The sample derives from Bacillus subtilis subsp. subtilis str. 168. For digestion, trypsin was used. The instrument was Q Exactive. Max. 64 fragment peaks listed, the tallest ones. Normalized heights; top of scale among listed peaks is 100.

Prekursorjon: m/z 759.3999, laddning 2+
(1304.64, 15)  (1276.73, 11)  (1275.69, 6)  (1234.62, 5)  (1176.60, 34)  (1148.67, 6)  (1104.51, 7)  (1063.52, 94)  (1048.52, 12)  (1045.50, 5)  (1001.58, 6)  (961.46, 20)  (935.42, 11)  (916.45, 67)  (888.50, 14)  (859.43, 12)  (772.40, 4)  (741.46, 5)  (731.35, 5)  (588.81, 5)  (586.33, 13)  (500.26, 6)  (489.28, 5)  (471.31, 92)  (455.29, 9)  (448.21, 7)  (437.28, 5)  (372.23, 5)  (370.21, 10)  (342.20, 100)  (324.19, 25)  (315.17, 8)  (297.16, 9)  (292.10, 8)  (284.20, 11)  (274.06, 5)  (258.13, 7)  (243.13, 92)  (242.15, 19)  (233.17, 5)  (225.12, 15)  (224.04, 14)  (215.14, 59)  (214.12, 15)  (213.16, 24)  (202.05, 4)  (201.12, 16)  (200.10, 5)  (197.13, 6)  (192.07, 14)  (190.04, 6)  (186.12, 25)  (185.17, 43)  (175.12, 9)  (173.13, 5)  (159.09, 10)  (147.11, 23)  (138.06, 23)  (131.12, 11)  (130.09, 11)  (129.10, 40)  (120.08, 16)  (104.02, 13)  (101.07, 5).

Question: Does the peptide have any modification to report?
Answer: No, none.

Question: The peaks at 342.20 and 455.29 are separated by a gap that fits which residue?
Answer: Gap: 113.09 | Match: leucine or isoleucine (L/I) | Residue mass: 113.08

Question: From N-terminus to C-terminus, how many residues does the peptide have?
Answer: Residue count: 14.

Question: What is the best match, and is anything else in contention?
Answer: EIVIFGSADDPARK, probability 99%

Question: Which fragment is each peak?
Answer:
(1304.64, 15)[none]  (1276.73, 11)[none]  (1275.69, 6)[none]  (1234.62, 5)[none]  (1176.60, 34)[y11]  (1148.67, 6)[none]  (1104.51, 7)[none]  (1063.52, 94)[y10]  (1048.52, 12)[none]  (1045.50, 5)[y10-H2O]  (1001.58, 6)[none]  (961.46, 20)[none]  (935.42, 11)[none]  (916.45, 67)[y9]  (888.50, 14)[none]  (859.43, 12)[y8]  (772.40, 4)[y7]  (741.46, 5)[none]  (731.35, 5)[none]  (588.81, 5)[y11++]  (586.33, 13)[y5]  (500.26, 6)[none]  (489.28, 5)[none]  (471.31, 92)[y4]  (455.29, 9)[b4]  (448.21, 7)[none]  (437.28, 5)[b4-H2O]  (372.23, 5)[none]  (370.21, 10)[none]  (342.20, 100)[b3]  (324.19, 25)[b3-H2O]  (315.17, 8)[none]  (297.16, 9)[none]  (292.10, 8)[none]  (284.20, 11)[none]  (274.06, 5)[none]  (258.13, 7)[none]  (243.13, 92)[b2]  (242.15, 19)[none]  (233.17, 5)[none]  (225.12, 15)[b2-H2O]  (224.04, 14)[none]  (215.14, 59)[a2]  (214.12, 15)[none]  (213.16, 24)[internal-IV]  (202.05, 4)[none]  (201.12, 16)[none]  (200.10, 5)[none]  (197.13, 6)[none]  (192.07, 14)[none]  (190.04, 6)[none]  (186.12, 25)[none]  (185.17, 43)[internal-IV-CO]  (175.12, 9)[none]  (173.13, 5)[none]  (159.09, 10)[none]  (147.11, 23)[y1]  (138.06, 23)[none]  (131.12, 11)[none]  (130.09, 11)[y1-NH3]  (129.10, 40)[y1-H2O]  (120.08, 16)[imm(F)]  (104.02, 13)[none]  (101.07, 5)[none].

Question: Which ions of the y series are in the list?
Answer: y1, y4, y5, y7, y8, y9, y10 and y11.